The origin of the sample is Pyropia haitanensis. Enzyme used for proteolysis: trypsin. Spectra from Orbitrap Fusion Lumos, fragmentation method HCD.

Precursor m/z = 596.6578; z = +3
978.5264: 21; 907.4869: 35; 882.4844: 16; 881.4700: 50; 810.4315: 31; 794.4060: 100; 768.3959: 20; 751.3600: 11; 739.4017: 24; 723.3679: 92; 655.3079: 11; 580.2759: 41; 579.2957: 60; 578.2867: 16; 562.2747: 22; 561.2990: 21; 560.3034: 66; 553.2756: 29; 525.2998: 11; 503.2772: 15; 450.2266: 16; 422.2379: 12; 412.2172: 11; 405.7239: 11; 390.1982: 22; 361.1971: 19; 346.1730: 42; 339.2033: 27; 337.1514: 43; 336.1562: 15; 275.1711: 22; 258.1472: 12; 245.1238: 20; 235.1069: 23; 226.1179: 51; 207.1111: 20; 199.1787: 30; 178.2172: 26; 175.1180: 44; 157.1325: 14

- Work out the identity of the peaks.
  275.1711  y2
390.1982  y3
503.2772  y4
560.3034  y5
723.3679  y6
794.4060  y7
907.4869  y8
978.5264  y9
739.4017  b7
810.4315  b8
881.4700  b9
258.1472  y2-NH3
199.1787  a2
207.1111  int. AY-CO
235.1069  int. AY
412.2172  int. PTAAA
525.2998  int. PTAAAI

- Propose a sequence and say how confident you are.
  IINEPTAAAIAYGLDQK
Assignment confidence: 99%

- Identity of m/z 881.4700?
  Assignment for m/z 881.4700: b9, i.e. the first 9 residues (IINEPTAAA), charge 1+.